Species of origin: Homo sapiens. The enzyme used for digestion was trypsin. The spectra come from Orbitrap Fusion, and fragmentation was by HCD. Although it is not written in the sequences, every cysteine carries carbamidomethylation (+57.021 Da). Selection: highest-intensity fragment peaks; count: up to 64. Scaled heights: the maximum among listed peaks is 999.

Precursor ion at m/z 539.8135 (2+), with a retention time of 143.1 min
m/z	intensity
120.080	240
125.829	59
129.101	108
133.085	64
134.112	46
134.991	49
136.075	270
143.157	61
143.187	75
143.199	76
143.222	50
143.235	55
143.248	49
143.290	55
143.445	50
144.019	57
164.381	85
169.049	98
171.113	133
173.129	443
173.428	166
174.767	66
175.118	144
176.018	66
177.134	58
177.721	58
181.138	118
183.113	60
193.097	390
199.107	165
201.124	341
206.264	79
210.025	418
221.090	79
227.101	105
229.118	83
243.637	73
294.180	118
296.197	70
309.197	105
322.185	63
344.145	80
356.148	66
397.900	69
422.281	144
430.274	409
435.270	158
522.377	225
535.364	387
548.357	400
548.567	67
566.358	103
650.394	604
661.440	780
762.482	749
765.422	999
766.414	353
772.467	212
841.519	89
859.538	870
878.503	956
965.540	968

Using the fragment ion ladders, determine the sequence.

Charge 2+ and m/z 539.8135 put the neutral mass of the precursor at 1077.612 Da.

y-ion ladder, read starting at the C-terminus, from H2O plus a proton (19.018):
y1 181.138: +162.120 = R(+6.02)
y2 309.197: +128.059 = Q
y3 422.281: +113.084 = L/I
y4 535.364: +113.083 = L/I
y5 650.394: +115.030 = D
y6 765.422: +115.028 = D
y7 878.503: +113.081 = L/I
y8 965.540: +87.037 = S
Gap from the last y ion to MH+: 113.08 = L/I

The peptide LSLDDLLQR[Label:13C(6)] is the match, with a theoretical mass of 1077.613 Da. The steps do not tell L from I, so the letters chosen there are not shown by the ladders.

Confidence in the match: 99%
What each peak is:
- 173.129: a2+
- 181.138: y1+
- 183.113: b2-H2O+
- 201.124: b2+
- 296.197: b3-H2O+
- 309.197: y2+
- 344.145: internal-LDD
- 422.281: y3+
- 535.364: y4+
- 650.394: y5+
- 765.422: y6+
- 878.503: y7+
- 965.540: y8+